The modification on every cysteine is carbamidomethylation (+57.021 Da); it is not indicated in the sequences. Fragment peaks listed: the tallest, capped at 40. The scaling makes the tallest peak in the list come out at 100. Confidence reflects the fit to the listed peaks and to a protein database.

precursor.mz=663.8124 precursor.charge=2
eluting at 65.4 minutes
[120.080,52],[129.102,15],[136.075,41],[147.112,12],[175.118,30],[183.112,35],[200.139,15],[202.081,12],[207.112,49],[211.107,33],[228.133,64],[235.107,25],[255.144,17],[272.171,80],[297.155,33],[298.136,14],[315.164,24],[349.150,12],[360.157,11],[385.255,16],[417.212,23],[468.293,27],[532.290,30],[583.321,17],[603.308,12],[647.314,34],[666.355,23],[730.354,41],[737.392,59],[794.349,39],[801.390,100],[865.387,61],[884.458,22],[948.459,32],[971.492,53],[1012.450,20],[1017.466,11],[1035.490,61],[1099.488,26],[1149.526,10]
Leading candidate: LNSFAM(+15.99)DM(+15.99)IPR [99%]
Mods: oxidation on M6 and oxidation on M8
Elemental formula: C56H91N15O18S2
Intensity explained: 75%
Organism: Mytilus edulis
Order not fixed by the main ion series: L1-N2
Peak identities: {"175.118": "y1", "272.171": "y2", "385.255": "y3", "532.290": "y4", "647.314": "y5", "794.349": "y6", "865.387": "y7", "1012.450": "y8", "1099.488": "y9", "228.133": "b2", "315.164": "b3", "255.144": "y2-NH3", "468.293": "y4-CH4SO", "583.321": "y5-CH4SO", "730.354": "y6-CH4SO", "801.390": "y7-CH4SO", "948.459": "y8-CH4SO", "1035.490": "y9-CH4SO", "1149.526": "y10-CH4SO", "211.107": "b2-NH3", "297.155": "b3-H2O", "298.136": "b3-NH3", "200.139": "a2", "202.081": "int NS", "207.112": "int SF-CO", "235.107": "int SF", "349.150": "int NSF", "120.080": "imm(F)"}

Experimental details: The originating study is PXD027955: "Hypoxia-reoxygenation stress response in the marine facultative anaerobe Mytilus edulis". The sample comes from Mytilus edulis. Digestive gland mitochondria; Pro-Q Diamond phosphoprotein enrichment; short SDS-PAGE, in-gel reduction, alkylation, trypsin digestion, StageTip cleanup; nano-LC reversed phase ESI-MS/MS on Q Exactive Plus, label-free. Recorded for this sample: material: digestive gland mitochondria; extract: phosphoprotein enrichment; treatment: normoxic control. Cleavage enzyme: trypsin.